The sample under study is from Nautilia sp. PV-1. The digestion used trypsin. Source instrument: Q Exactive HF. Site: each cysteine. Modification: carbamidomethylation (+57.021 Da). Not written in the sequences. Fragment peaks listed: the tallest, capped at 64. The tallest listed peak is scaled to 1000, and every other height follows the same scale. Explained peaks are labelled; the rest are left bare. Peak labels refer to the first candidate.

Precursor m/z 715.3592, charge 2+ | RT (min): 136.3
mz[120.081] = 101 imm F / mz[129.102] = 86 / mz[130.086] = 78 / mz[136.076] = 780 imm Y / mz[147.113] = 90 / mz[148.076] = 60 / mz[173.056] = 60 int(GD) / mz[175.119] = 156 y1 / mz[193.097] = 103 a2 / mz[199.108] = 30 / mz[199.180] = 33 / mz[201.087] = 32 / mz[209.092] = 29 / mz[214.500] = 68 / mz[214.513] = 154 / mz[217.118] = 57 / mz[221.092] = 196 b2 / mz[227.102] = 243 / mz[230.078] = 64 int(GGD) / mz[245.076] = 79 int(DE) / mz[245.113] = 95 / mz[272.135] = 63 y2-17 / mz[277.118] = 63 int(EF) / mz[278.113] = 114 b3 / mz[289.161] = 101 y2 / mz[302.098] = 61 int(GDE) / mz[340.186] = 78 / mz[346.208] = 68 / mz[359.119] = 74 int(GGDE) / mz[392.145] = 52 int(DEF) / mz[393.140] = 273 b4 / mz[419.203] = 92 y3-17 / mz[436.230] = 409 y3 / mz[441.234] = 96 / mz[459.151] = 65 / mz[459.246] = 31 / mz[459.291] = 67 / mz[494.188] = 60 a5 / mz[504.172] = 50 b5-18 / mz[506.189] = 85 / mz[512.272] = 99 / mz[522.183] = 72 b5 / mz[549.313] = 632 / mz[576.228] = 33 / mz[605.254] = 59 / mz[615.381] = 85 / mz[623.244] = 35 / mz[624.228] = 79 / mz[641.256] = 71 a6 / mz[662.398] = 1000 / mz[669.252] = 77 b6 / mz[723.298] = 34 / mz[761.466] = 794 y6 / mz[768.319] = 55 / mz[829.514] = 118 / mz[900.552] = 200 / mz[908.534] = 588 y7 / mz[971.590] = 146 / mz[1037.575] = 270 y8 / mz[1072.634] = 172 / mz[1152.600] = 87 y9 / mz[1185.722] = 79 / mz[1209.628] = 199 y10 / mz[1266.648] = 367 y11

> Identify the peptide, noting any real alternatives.
YGGDEFIIVFNR
Est. probability: 95%
Other candidates: n/a

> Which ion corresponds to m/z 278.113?
The annotation at m/z 278.113 is b3, which stands for the first 3 residues (YGG), charge 1+.